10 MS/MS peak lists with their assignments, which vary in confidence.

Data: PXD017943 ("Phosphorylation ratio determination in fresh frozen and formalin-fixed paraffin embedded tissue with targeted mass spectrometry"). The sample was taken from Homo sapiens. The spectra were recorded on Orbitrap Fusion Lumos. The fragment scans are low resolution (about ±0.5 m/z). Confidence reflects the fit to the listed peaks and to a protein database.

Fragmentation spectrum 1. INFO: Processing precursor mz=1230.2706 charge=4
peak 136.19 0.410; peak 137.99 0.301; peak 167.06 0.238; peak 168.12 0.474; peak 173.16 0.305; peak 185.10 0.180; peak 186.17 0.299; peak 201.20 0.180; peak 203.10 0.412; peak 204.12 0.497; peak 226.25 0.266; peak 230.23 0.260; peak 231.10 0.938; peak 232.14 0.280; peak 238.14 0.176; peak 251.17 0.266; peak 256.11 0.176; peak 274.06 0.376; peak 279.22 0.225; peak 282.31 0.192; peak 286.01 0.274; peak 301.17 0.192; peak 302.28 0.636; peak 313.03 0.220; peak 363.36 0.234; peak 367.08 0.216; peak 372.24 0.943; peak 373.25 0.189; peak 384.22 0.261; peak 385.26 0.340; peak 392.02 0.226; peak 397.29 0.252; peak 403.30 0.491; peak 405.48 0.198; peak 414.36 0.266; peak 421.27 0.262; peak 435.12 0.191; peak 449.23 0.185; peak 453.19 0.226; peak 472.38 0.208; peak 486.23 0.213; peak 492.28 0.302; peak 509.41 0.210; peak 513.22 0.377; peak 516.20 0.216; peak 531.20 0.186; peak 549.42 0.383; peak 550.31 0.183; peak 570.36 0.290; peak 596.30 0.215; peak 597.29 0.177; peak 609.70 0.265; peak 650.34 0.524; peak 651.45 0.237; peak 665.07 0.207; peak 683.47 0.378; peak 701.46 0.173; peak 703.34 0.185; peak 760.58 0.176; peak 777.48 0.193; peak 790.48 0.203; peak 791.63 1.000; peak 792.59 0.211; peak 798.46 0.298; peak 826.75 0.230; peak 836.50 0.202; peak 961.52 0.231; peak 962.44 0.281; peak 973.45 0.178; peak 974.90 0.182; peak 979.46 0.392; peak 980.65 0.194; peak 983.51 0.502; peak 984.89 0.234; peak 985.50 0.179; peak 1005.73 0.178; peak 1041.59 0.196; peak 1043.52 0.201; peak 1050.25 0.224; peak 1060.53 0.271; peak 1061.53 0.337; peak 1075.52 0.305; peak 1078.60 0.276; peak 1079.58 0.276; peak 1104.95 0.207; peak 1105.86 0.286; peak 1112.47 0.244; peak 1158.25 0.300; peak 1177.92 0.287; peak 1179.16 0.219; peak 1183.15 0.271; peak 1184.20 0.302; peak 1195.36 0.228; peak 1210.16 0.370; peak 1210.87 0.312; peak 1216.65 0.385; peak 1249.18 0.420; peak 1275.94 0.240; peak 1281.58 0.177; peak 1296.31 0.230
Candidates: unassigned

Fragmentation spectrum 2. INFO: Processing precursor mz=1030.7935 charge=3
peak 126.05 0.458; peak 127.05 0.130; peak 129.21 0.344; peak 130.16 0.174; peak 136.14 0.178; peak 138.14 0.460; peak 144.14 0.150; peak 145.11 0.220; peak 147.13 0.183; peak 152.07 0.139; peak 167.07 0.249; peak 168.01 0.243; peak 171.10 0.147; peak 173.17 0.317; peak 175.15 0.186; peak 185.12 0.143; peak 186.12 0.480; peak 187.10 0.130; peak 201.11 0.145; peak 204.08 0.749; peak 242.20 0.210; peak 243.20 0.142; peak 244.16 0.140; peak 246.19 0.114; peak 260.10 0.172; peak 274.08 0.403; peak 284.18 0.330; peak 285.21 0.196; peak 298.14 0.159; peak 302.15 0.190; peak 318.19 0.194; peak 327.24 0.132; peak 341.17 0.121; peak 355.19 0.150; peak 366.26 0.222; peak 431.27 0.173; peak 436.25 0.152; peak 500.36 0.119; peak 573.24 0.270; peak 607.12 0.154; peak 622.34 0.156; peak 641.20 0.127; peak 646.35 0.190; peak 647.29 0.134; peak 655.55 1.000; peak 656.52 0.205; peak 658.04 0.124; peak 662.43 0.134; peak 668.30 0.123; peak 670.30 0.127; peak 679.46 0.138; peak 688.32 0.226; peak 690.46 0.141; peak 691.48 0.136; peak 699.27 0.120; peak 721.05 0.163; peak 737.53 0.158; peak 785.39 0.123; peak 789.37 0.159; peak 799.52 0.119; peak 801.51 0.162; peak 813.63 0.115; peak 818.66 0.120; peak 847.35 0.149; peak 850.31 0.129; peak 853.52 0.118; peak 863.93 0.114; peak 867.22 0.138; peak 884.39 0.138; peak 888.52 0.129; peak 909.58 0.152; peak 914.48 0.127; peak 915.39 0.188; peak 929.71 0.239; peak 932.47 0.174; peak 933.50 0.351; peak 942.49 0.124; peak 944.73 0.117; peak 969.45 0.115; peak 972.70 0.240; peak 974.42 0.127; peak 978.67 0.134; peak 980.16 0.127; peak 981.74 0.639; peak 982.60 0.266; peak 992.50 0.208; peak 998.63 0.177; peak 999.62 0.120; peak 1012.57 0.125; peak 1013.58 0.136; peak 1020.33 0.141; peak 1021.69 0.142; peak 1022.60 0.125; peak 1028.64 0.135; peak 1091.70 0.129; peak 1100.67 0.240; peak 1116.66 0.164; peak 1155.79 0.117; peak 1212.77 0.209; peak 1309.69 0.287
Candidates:
#1 STLESEKPGSPEAAETS(+79.97)PPSNIIDHC(+57.02)EK [0.60]
#2 STLESEKPGSPEAAET(+79.97)SPPSNIIDHC(+57.02)EK [0.25]
#3 STLESEKPGS(+79.97)PEAAETSPPSNIIDHC(+57.02)EK [0.10]
The site of the modification is ambiguous.
Organism: Homo sapiens
Matched peaks, taking the likeliest candidate:
129.21	y1-H2O+
147.13	y1+
171.10	b2-H2O+
274.08	a3+
284.18	b3-H2O+
302.15	b3+
431.27	b4+
436.25	y3+
573.24	y4+
655.55	y11++
670.30	y5-H2O+
688.32	y5+
801.51	y6+
914.48	y7+
1028.64	y8+
1212.77	y10+
1309.69	y11+

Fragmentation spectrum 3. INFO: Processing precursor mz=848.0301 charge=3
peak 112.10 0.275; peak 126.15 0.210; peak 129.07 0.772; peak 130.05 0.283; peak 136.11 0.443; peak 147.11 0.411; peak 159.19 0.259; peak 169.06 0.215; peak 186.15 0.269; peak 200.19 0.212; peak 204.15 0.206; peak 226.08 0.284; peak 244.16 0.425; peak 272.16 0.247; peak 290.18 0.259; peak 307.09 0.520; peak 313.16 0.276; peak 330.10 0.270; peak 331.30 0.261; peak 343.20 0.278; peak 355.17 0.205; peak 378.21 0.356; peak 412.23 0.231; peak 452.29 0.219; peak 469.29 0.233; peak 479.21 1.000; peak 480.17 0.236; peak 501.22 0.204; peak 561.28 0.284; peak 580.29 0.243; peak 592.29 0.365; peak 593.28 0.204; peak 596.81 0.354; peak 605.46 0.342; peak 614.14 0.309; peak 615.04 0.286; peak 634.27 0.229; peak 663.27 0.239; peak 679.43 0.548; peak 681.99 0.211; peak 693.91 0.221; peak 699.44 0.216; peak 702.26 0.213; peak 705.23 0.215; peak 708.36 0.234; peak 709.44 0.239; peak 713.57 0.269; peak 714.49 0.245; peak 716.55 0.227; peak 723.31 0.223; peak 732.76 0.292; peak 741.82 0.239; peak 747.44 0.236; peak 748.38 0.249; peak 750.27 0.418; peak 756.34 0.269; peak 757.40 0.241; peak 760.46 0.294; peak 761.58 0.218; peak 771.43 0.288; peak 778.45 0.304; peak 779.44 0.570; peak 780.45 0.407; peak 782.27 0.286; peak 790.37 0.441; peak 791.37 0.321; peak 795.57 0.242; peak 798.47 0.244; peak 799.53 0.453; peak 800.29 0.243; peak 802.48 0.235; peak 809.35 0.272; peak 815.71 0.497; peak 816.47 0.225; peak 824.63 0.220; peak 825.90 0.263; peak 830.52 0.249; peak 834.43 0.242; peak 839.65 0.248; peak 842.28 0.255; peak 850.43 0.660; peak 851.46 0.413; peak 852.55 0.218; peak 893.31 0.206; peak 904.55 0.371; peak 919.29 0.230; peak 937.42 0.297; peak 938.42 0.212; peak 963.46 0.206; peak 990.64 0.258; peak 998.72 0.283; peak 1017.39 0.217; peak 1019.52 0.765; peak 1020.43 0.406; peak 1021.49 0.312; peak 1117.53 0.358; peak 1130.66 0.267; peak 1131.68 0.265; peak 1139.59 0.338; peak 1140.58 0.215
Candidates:
#1 KGGSYSQAASSDSAQGS(+79.97)DVSLTAC(+57.02)K [0.90]
#2 KGGSYSQAASSDS(+79.97)AQGSDVSLTAC(+57.02)K [0.05]
The site of the modification is ambiguous.
Modified residues: phosphorylation on S17 and carbamidomethylation on C24; Elemental formula: C98H161N30O45PS
Matched peaks, taking the likeliest candidate:
129.07	y1-H2O+
136.11	imm(Y)
147.11	y1+
186.15	b2+
290.18	y2-NH3+
307.09	y2+
313.16	b4-NH3+
378.21	y3+
469.29	b10++
479.21	y4+
480.17	y4+ iso1
580.29	b6+
592.29	y5+
614.14	b13++
679.43	y6+
702.26	y13++
708.36	b7+
713.57	b15++
741.82	b16++
778.45	y7+
779.44	b8+
815.71	parent-H3PO4+++
842.28	parent-H2O+++
850.43	b9+
851.46	b9+ iso1
937.42	b10+
938.42	b10+ iso1
1019.52	y10-H3PO4+
1020.43	y10-H3PO4+ iso1
1117.53	y10+
1139.59	b12+
1140.58	b12+ iso1

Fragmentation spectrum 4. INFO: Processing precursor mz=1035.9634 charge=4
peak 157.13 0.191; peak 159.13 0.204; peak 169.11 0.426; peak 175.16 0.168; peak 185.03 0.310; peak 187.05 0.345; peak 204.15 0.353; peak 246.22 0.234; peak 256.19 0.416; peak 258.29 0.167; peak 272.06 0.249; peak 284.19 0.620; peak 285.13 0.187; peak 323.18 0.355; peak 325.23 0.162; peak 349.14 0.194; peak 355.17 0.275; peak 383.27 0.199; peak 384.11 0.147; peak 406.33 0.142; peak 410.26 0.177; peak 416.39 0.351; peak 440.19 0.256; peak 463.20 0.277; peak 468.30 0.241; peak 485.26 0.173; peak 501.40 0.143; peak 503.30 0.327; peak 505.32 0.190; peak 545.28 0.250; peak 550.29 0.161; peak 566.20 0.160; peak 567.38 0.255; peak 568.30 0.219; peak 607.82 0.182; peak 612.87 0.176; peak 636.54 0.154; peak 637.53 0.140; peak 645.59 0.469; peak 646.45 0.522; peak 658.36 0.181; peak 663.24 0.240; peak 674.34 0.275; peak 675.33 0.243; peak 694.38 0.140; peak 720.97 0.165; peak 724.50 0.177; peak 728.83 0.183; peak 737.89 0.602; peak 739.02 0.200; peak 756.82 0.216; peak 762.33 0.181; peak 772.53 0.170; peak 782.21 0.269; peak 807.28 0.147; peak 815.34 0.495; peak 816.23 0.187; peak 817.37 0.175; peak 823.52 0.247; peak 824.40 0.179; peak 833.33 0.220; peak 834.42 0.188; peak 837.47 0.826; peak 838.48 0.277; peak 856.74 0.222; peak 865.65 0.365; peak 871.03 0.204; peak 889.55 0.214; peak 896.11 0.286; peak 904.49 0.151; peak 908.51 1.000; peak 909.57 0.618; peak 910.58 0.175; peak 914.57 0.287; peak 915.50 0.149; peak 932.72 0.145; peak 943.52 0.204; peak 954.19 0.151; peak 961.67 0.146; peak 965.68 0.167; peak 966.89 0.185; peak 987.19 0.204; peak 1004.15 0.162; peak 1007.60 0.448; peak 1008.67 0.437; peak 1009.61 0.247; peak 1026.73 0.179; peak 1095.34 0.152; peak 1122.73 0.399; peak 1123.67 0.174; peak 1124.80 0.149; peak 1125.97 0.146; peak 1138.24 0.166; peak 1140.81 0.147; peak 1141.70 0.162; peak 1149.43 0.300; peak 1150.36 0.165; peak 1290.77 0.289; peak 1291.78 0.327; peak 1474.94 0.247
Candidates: unknown

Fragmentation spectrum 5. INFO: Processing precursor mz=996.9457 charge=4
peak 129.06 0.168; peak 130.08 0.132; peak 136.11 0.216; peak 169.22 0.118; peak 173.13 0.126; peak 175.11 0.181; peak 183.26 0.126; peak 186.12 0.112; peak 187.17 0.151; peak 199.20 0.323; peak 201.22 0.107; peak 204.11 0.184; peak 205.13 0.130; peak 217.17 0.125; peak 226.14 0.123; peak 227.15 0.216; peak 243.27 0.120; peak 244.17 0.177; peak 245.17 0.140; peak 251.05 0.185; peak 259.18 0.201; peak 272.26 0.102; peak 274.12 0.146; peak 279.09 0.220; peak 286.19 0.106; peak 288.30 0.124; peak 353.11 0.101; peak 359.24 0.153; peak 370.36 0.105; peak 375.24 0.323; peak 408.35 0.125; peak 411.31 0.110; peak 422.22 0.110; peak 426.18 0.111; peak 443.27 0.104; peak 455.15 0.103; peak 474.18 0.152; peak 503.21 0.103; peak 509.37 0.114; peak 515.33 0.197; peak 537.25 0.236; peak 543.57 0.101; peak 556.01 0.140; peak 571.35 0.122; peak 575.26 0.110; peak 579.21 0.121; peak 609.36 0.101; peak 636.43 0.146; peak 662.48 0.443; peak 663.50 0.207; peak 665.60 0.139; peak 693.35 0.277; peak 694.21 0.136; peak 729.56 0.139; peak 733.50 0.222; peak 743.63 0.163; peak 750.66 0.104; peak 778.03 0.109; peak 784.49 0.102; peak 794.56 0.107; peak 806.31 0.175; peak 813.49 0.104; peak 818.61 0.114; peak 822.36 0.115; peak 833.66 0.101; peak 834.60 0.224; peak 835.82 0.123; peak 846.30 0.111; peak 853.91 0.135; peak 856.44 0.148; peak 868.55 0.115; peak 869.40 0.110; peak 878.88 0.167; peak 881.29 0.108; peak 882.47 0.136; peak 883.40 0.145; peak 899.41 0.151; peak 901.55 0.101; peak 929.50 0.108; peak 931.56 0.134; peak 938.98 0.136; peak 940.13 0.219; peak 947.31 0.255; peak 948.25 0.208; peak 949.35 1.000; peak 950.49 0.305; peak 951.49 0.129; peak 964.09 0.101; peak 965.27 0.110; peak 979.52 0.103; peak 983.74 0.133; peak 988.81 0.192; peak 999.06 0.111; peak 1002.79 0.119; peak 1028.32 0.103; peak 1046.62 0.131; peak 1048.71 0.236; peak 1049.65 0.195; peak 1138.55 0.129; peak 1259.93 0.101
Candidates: unknown

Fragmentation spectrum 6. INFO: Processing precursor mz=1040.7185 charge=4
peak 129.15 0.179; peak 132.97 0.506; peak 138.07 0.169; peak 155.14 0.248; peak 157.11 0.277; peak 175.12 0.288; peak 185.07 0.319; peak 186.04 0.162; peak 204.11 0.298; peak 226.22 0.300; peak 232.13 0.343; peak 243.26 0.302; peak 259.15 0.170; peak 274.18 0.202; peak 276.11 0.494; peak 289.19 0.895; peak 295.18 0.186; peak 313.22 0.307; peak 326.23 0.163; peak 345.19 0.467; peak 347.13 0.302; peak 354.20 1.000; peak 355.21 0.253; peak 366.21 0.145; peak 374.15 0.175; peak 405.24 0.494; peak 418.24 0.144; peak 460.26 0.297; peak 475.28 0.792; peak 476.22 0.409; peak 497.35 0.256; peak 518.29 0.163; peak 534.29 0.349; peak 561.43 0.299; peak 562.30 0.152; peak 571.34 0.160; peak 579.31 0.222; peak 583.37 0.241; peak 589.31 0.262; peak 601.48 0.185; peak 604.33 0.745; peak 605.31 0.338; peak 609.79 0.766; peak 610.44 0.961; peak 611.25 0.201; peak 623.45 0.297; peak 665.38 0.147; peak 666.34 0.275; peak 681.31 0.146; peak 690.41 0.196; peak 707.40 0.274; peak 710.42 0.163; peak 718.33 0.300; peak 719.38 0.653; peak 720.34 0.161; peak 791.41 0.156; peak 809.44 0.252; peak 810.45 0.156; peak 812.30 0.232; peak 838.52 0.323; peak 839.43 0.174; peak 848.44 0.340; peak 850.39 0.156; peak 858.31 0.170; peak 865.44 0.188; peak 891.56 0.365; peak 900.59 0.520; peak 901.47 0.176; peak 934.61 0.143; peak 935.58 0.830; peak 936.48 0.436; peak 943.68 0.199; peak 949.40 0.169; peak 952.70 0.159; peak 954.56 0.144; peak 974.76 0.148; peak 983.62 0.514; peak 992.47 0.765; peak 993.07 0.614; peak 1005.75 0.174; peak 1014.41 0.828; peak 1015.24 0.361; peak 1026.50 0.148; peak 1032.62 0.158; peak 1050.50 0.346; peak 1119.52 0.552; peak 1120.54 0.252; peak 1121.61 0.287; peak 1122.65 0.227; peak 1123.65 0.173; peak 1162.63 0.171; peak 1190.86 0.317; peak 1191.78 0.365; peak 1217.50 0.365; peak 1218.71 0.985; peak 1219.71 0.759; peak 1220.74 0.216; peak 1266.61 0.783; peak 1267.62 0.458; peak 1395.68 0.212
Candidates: not identified

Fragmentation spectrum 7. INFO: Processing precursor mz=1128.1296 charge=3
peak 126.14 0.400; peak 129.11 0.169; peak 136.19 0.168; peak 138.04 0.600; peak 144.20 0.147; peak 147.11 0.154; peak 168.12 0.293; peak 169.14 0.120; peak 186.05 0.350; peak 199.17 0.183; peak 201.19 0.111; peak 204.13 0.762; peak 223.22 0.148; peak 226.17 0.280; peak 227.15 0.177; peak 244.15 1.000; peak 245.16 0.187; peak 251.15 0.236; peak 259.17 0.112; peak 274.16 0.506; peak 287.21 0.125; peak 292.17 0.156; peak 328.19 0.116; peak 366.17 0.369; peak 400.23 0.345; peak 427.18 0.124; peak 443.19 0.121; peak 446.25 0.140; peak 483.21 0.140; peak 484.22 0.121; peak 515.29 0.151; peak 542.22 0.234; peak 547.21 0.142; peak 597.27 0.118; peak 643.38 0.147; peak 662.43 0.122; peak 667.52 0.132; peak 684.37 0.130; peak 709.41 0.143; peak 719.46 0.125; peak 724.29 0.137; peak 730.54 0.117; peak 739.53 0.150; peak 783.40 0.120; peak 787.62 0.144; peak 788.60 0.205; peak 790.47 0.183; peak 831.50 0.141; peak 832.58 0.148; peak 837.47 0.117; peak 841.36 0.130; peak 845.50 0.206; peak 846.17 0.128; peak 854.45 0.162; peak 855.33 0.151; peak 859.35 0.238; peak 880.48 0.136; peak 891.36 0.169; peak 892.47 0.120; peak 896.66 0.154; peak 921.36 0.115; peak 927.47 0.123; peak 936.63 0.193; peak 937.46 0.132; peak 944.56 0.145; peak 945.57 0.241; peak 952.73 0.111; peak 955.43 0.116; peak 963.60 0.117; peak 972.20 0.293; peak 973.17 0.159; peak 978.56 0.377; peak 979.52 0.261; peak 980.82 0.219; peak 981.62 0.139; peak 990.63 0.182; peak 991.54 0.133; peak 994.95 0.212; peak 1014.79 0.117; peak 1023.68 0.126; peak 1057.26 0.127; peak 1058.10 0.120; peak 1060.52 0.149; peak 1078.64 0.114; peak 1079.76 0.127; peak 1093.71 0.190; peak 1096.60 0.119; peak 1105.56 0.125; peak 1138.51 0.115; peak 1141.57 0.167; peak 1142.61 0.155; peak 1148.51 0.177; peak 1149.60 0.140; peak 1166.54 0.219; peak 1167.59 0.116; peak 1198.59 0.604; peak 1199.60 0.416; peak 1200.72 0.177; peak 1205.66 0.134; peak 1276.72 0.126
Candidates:
#1 ESETC(+57.02)DHPPIVS(+79.97)EEDIS(+79.97)VGYSTFQDGVPK [0.45]
#2 ES(+79.97)ETC(+57.02)DHPPIVSEEDIS(+79.97)VGYSTFQDGVPK [0.15]
#3 ES(+79.97)ETC(+57.02)DHPPIVS(+79.97)EEDISVGYSTFQDGVPK [0.15]
#4 ESET(+79.97)C(+57.02)DHPPIVSEEDIS(+79.97)VGYSTFQDGVPK [0.10]
The site of the modification is ambiguous.
Organism: Homo sapiens
Matched peaks, taking the likeliest candidate:
129.11	y1-H2O+
136.19	imm(Y)
147.11	y1+
226.17	y2-H2O+
244.15	y2+
328.19	b3-H2O+
400.23	y4+
515.29	y5+
643.38	y6+
790.47	y7+
854.45	b15-H3PO4++
859.35	b7+
891.36	y8+
892.47	y8+ iso1
978.56	y9+
979.52	y9+ iso1
1138.51	a10+
1141.57	y10+
1148.51	b10-H2O+
1149.60	b10-H2O+ iso1
1166.54	b10+
1167.59	b10+ iso1
1198.59	y11+
1199.60	y11+ iso1

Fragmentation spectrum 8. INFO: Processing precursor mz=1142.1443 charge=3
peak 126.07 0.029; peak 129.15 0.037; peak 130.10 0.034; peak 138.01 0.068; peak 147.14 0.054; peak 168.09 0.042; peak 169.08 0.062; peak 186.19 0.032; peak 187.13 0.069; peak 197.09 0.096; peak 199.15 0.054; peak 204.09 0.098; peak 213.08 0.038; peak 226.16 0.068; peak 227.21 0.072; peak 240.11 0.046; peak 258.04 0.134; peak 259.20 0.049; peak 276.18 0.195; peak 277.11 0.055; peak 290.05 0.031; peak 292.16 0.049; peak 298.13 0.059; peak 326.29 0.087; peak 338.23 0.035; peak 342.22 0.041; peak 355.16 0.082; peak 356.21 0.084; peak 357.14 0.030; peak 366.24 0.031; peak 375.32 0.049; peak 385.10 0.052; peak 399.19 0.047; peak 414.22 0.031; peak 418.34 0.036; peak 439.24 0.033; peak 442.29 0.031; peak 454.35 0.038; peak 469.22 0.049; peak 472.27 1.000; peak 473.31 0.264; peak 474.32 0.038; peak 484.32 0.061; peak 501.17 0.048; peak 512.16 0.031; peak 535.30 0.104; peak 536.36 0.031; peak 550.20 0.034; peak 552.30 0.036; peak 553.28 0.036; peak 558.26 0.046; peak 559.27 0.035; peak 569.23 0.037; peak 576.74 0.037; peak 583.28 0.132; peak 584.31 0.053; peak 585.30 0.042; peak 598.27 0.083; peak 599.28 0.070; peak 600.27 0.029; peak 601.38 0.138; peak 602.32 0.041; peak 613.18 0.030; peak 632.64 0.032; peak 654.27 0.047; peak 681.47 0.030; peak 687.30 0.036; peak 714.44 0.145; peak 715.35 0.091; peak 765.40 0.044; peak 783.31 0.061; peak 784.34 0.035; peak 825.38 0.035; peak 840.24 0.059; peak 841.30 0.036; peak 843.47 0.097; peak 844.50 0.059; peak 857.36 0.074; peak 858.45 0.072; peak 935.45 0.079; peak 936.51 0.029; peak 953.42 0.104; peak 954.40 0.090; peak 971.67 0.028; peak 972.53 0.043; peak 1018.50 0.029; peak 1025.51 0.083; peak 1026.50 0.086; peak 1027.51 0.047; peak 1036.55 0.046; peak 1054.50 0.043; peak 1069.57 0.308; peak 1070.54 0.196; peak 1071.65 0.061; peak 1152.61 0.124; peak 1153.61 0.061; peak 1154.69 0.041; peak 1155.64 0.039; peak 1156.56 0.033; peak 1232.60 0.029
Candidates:
#1 GPAESPDEGITTTEGEGEC(+57.02)EQT(+79.97)PEELEPVEK [0.98]
Modified residues: carbamidomethylation on C19 and phosphorylation on T22; Elemental formula: C137H215N34O64PS; Organism: Homo sapiens
Matched peaks:
129.15	y1-H2O+
147.14	y1+
226.16	b3+
276.18	y2+
355.16	b4+
375.32	y3+
442.29	b5+
472.27	y4+
473.31	y4+ iso1
535.30	y9++
583.28	y5-H2O+
601.38	y5+
602.32	y5+ iso1
654.27	b7+
714.44	y6+
783.31	b8+
784.34	b8+ iso1
843.47	y7+
844.50	y7+ iso1
935.45	b10-H2O+
936.51	b10-H2O+ iso1
953.42	b10+
972.53	y8+
1026.50	a11+
1054.50	b11+
1069.57	y9+
1070.54	y9+ iso1
1152.61	y10-H3PO4+
1153.61	y10-H3PO4+ iso1
1232.60	y10-H2O+

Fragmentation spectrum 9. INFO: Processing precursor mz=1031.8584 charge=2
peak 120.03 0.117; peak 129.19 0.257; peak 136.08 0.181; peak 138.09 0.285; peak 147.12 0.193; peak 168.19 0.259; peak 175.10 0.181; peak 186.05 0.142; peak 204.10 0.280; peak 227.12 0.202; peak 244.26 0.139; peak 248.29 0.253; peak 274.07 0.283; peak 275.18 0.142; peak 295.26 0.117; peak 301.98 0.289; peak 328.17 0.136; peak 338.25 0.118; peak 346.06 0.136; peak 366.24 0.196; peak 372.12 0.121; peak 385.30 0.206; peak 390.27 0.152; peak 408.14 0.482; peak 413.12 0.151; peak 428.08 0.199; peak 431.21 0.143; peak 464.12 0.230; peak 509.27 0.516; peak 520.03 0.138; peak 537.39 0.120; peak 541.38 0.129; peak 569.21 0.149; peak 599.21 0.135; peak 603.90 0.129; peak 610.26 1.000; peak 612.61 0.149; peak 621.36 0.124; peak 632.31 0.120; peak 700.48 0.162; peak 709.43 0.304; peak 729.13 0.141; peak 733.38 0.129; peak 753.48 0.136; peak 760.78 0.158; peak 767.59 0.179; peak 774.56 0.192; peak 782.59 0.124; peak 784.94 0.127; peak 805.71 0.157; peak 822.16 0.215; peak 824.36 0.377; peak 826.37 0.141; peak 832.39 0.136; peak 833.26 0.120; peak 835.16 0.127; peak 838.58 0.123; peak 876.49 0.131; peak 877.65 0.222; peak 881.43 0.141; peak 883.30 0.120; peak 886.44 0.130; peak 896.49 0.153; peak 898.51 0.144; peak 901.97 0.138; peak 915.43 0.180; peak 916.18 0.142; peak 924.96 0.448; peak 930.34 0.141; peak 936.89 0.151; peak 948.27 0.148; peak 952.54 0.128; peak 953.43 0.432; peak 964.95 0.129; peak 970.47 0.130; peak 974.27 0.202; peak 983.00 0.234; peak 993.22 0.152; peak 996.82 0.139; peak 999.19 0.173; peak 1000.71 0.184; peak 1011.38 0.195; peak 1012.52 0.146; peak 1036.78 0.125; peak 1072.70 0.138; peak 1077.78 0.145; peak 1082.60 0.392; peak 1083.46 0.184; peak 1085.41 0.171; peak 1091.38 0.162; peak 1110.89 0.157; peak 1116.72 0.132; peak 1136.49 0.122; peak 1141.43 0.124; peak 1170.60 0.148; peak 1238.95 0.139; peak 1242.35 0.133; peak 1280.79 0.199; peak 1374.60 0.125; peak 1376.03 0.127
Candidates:
#1 SDVES(+79.97)S(+79.97)SEEEDVTTC(+57.02)TK [0.45]
#2 SDVES(+79.97)SS(+79.97)EEEDVTTC(+57.02)TK [0.35]
#3 SDVESS(+79.97)S(+79.97)EEEDVTTC(+57.02)TK [0.15]
The site of the modification is ambiguous.
Organism: Homo sapiens
Matched peaks, taking the likeliest candidate:
129.19	y1-H2O+
147.12	y1+
175.10	a2+
248.29	y2+
274.07	a3+
301.98	b3+
408.14	y3+
413.12	b4-H2O+
431.21	b4+
509.27	y4+
610.26	y5+
709.43	y6+
733.38	y12++
824.36	y7+
881.43	y14++
883.30	b8-H3PO4+
953.43	y8+
983.00	parent-H3PO4++
1082.60	y9+
1083.46	y9+ iso1
1141.43	b10-H3PO4+

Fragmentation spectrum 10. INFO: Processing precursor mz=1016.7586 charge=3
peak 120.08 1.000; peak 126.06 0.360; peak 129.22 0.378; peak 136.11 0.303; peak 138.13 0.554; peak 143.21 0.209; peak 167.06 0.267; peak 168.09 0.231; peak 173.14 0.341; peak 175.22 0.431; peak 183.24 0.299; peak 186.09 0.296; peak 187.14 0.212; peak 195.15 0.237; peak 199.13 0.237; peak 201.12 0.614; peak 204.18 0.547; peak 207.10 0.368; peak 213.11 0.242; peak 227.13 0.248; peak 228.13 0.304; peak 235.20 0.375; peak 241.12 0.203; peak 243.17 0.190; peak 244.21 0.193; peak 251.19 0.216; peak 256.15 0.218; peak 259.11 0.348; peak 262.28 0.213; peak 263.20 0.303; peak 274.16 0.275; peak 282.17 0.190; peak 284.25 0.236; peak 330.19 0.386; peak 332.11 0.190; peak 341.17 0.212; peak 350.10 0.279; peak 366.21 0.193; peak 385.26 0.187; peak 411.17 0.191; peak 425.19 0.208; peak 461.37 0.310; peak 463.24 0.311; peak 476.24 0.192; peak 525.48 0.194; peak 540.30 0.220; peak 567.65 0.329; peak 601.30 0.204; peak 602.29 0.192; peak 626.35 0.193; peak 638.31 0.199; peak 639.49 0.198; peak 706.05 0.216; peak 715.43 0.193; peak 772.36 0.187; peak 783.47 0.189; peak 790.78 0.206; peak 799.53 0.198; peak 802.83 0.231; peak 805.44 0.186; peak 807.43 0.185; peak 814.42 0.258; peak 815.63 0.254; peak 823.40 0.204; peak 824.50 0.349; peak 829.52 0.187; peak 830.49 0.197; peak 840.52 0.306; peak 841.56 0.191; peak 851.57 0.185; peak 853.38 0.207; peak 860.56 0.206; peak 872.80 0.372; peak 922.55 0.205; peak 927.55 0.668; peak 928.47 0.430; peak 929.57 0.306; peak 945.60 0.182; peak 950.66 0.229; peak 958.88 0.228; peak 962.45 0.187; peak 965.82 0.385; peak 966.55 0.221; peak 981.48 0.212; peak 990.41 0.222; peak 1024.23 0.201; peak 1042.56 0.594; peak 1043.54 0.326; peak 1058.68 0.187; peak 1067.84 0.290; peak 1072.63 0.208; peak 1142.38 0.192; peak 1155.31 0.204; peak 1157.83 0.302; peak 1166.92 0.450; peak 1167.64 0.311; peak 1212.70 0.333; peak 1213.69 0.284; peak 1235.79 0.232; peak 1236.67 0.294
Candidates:
#1 LSFDSS(+79.97)PTSSTDGHSSYGLDSGFC(+57.02)TISR [0.45]
#2 LSFDSSPTSS(+79.97)TDGHSSYGLDSGFC(+57.02)TISR [0.10]
#3 LSFDSSPTS(+79.97)STDGHSSYGLDSGFC(+57.02)TISR [0.10]
#4 LSFDSSPT(+79.97)SSTDGHSSYGLDSGFC(+57.02)TISR [0.05]
The site of the modification is ambiguous.
Matched peaks, taking the likeliest candidate:
120.08	imm(F)
136.11	imm(Y)
173.14	a2+
175.22	y1+
183.24	b2-H2O+
201.12	b2+
244.21	y2-H2O+
262.28	y2+
463.24	b4+
476.24	y4+
783.47	y6+
814.42	b7+
840.52	y7+
841.56	y7+ iso1
872.80	y16++
927.55	y8+
928.47	y8+ iso1
1024.23	y19++
1042.56	y9+
1043.54	y9+ iso1
1067.84	y20++
1166.92	y22++
1212.70	y11+
1213.69	y11+ iso1